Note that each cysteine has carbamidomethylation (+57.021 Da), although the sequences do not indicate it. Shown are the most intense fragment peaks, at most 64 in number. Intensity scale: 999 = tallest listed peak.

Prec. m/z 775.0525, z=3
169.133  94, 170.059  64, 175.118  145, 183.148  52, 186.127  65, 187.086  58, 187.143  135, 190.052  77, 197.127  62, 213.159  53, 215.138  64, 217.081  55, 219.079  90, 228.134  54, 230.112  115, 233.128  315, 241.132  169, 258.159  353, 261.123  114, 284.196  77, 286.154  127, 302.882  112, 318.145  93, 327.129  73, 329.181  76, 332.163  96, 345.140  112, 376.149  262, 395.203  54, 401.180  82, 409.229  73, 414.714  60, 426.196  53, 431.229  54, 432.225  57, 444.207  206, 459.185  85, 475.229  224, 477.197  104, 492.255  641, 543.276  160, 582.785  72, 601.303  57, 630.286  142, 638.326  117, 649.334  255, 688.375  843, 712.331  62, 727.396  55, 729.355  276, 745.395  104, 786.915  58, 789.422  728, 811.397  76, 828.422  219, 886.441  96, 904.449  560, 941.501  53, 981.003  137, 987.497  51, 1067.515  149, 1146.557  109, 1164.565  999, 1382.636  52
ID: WVDTQVVLAM[Oxidation]PYDTPVPGYR 99%
Elemental formula: C107H159N25O31S
Theoretical neutral mass: 2322.1355 Da
Explained intensity: 79%
Backbone bonds with an ion: 14 of 19
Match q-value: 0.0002
Neutral mass: 2322.136 Da
Annotated peaks:
- PV-CO internal, 169.13
- y1, 175.12
- PV internal, 197.13
- VL internal, 213.16
- DT internal, 217.08
- AM[Oxidation] internal, 219.08
- QV internal, 228.13
- TQ internal, 230.11
- PY-CO internal, 233.13
- a2, 258.16
- PY internal, 261.12
- VLA internal, 284.20
- b2, 286.15
- PGY internal, 318.15
- DTQ-H2O internal, 327.13
- TQV internal, 329.18
- LAM[Oxidation] internal, 332.16
- DTQ internal, 345.14
- PYD internal, 376.15
- y3, 395.20
- b3, 401.18
- VLAM[Oxidation] internal, 431.23
- VDTQ internal, 444.21
- y4-NH3, 475.23
- PYDT internal, 477.20
- y4, 492.26
- y10++, 582.79
- b5, 630.29
- y6, 688.38
- b6-NH3, 712.33
- b6, 729.36
- y7, 789.42
- b7-NH3, 811.40
- b7, 828.42
- y8-H2O, 886.44
- y8, 904.45
- b8, 941.50
- y9, 1067.52
- y10-H2O, 1146.56
- y10, 1164.57
- y12, 1382.64

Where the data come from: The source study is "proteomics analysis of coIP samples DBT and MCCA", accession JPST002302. Sample species: Mus musculus. Co-immunoprecipitation proteomics from mouse hearts to examine interaction partners of BCKDH complex component DBT and of MCCA in wild type versus mitolnc-deficient mice. Specific antibody pull-downs are compared with IgG control pull-downs, with three biological replicates per group, each analysed as several runs. Experimental condition: treatment: anti-DBT antibody pull-down. Digestion of the proteins employed trypsin. Spectra were acquired by HCD fragmentation; the instrument was Q Exactive.